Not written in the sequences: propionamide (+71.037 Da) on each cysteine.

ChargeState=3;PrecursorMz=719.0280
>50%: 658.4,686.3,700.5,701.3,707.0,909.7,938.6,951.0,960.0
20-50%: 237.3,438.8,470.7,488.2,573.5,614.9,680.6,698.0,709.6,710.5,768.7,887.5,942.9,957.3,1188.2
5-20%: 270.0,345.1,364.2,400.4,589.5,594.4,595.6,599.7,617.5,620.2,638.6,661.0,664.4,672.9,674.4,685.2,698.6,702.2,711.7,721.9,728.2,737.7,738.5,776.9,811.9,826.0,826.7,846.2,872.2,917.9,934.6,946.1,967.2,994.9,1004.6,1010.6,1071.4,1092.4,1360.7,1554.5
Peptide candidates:
- VHTGLTADCTKLEINPEDK, 0.90
Calculated monoisotopic mass: 2154.0627 Da
Intensity explained: 34%
Bonds covered: 6 of 18
Protein match: Electron transfer flavoprotein subunit alpha/FixB family protein (CPZ25_015220, A0A4P9CCM2)
Position in protein: 117-135
Protein's organism: Eubacterium maltosivorans
Order taken from the database: G4-D8, C9-K11, L12-N15, P16-K19
Peak assignments:
  237.3 b2
  400.4 b11^3
  488.2 y4
  599.7 b11^2
  680.6 b7 or y11^2
  686.3 y18^3
  872.2 y15-H2O^2
  909.7 y16^2
  938.6 b17-H2O^2
  951.0 y17-H2O^2
  957.3 y8
  960.0 y17^2
  1360.7 y11

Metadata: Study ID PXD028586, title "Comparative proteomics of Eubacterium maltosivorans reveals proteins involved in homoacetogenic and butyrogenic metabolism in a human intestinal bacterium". Species: Eubacterium maltosivorans. Conditions of this sample: material: cells; time: late exponential phase. Proteolytic enzyme: trypsin. The measurements used LTQ Orbitrap as the mass spectrometer and CID for fragmentation. Fragment m/z values are accurate only to about 0.5.